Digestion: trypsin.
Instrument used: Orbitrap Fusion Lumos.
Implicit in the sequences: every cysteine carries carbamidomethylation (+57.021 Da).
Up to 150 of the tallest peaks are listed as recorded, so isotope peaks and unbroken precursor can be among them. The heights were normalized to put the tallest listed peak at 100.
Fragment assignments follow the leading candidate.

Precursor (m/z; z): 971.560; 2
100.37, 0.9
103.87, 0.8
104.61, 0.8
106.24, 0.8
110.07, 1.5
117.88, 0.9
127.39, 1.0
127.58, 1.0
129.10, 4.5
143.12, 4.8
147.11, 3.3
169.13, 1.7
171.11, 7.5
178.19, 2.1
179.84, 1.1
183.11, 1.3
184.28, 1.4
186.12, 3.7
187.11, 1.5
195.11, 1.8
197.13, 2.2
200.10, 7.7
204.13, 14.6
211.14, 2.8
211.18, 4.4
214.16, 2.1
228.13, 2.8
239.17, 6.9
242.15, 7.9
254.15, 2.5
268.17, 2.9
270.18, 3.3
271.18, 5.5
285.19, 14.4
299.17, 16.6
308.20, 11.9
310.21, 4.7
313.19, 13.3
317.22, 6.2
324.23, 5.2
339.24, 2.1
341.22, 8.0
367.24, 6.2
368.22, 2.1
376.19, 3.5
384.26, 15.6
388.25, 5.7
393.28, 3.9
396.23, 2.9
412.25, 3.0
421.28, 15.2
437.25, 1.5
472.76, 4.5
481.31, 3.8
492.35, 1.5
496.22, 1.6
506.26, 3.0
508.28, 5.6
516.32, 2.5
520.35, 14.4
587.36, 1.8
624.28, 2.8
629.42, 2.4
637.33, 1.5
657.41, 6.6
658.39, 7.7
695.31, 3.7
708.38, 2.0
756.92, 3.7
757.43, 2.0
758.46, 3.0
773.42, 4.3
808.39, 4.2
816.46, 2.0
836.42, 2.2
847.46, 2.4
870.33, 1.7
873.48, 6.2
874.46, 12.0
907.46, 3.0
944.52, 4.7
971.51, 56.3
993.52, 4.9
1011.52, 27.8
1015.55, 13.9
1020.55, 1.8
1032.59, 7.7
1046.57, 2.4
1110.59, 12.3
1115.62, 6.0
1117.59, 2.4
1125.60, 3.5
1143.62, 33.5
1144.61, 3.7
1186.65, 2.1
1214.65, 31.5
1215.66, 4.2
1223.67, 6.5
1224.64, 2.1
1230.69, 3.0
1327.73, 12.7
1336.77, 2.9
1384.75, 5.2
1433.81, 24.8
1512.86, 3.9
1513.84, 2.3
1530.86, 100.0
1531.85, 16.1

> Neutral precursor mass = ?
1941.105 Da [(m/z − 1.00728) × 2].

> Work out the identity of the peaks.
y15 (1530.86) | y10 (1011.52) | y14 (1433.81) | b4 (299.17) | y15 isotope (1531.85) | a5 (384.26) | int(LPPI) (421.28) | y2 (204.13) | int(PPILV) (520.35) | int(QAL) (313.19) | y11 (1110.59) | y9 (874.46) | int(LPP) (308.20) | b3 (242.15) | y7 (658.39) | int(AQ) (200.10) | b2 (171.11) | int(PPILVH) (657.41) | y12 (1223.67) | y3 (317.22) | y4 (388.25) | a4 (271.18) | int(PIL) (324.23) | y10-H2O (993.52) | a2 (143.12) | y1-H2O (129.10) | y8 (773.42) | y15-H2O (1512.86) | y2-H2O (186.12) | y15-H2O²⁺ (756.92) | y1 (147.11) | y10²⁺ (506.26) | b5 (412.25) | int(GLP) (268.17) | int(LP) (211.14) | y5 (516.32) | y15-NH3 (1513.84) | a3 (214.16) | int(PP) (195.11) | y6 (587.36) | y2-NH3 (187.11) | imm H (110.07)

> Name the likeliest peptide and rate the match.
VAAGLPPILVHTDAAQALGK 99%

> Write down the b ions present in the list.
b2, b3, b4 and b5.

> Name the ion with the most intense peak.
The peak at m/z 1530.86 comes from y15, that is, the last 15 residues (PPILVHTDAAQALGK), charge 1+.

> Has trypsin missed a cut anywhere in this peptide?
Zero missed sites.

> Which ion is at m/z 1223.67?
At m/z 1223.67 the ion is y12, which denotes the last 12 residues (LVHTDAAQALGK), charge 1+.